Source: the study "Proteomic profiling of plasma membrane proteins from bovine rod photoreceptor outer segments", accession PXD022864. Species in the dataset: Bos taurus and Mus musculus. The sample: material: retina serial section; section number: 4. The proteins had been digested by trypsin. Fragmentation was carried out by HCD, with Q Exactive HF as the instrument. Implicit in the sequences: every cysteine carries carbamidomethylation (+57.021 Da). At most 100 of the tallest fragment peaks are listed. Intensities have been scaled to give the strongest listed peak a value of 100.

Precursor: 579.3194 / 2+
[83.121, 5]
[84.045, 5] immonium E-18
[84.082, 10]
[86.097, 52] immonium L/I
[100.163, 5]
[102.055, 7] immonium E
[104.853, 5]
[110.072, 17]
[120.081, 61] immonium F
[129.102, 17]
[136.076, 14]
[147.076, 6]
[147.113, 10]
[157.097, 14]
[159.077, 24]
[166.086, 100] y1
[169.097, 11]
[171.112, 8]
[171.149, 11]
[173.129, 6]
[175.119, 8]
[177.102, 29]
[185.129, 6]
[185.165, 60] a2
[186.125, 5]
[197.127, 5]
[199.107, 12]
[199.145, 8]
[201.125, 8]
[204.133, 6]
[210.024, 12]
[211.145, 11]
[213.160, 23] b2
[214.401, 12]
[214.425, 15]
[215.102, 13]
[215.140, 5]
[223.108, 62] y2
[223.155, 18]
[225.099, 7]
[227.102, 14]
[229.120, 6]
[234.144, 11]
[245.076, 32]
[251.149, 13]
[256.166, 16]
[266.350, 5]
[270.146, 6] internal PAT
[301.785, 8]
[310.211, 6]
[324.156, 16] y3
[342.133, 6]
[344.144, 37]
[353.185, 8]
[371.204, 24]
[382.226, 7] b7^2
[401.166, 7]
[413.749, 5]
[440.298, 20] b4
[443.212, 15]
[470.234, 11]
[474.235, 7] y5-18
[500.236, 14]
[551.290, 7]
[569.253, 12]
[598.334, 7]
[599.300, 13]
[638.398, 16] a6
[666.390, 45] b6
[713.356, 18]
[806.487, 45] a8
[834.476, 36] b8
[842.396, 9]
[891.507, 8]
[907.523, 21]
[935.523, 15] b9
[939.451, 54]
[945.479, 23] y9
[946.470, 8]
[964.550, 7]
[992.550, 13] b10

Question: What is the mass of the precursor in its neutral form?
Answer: 1156.624 Da, where the mass equals 2 times (m/z − 1.00728).

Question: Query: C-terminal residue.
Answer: Residue: phenylalanine (F).

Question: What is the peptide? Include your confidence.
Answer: LVARPEPATGF
P(correct): 0.99
Alternatives: none

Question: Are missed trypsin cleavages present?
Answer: Missed sites: 0.